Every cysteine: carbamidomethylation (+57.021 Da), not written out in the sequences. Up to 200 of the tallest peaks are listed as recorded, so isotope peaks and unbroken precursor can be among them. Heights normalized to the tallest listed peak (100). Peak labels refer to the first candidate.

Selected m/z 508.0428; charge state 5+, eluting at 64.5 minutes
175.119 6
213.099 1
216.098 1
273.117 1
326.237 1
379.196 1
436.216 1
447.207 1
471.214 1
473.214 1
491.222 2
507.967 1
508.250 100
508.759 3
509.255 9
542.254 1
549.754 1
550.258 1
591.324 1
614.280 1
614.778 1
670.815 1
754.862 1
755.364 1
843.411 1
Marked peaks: y2 +HG = 213.099, y4 +PH = 447.207, y10(2+) = 549.754, y11(2+) +E = 614.280, y12(2+) +L = 670.815, y14(2+) +PA = 754.862, b5 = 471.214, b6 +A = 542.254, y10(2+) iso1 = 550.258, y11(2+) iso1 = 614.778, y14(2+) iso1 = 755.364
Putative peptide: AAQEAAAASQEPALEAADEHKPHHG, probability 0.90
Mods: none
Calculated monoisotopic mass: 2535.1738 Da
Precursor mass error: +1.5 ppm
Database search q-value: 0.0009
From protein: Ribonuclease E (rne, Q88LM4)
Residues: 1067-1091
Taxon: Pseudomonas putida
Residues the ladder does not order: A1-A5, A7-E11, P12-A13, A16-K21, P22-H23, H24-G25

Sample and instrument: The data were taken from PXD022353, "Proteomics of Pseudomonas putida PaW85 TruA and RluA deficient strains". Origin (species): Pseudomonas putida KT2440. The proteins were cleaved with trypsin. Tandem mass spectra were obtained on LTQ Orbitrap XL.